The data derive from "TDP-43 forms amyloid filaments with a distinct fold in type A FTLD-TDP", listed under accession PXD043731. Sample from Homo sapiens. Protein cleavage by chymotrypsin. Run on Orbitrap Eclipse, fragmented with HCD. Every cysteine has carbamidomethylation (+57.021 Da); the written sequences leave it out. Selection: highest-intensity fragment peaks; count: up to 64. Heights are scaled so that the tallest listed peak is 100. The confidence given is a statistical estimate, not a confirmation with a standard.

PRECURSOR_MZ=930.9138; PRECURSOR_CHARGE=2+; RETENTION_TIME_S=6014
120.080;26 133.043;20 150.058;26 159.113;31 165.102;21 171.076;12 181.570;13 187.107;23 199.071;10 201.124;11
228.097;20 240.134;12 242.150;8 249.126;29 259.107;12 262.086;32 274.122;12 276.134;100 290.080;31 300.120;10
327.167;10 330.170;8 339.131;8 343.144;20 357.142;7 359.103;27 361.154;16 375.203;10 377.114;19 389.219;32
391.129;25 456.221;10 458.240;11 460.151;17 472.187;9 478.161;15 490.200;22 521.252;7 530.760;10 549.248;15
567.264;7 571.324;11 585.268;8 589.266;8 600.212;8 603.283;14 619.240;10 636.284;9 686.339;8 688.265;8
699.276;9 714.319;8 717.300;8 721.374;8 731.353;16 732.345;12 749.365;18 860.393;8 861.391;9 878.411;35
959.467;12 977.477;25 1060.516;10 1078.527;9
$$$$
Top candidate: FQLCSIEVTCESASVM
Confidence: 99%
Other candidates: none
Intensity explained: 55%; Backbone bonds with an ion: 10 of 15; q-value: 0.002; Species: Homo sapiens; Cleavage: one end was not made by the enzyme; Order not fixed by the main ion series: F1-Q2, C10-S14
Assignments:
  120.08 F immonium
  133.04 C(cam) immonium
  150.06 y1
  249.13 y2
  259.11 b2-NH3
  276.13 b2
  343.14 internal LCS-H2O
  359.10 internal CES-H2O
  361.15 internal LCS
  377.11 internal CES
  389.22 b3
  391.13 internal TCE
  478.16 internal TCES
  490.20 internal CSIE
  521.25 a4
  549.25 b4
  636.28 b5
  721.37 a6
  731.35 b6-H2O
  732.35 b6-NH3
  749.37 b6
  860.39 b7-H2O
  878.41 b7
  959.47 b8-H2O
  977.48 b8
  1060.52 b9-H2O
  1078.53 b9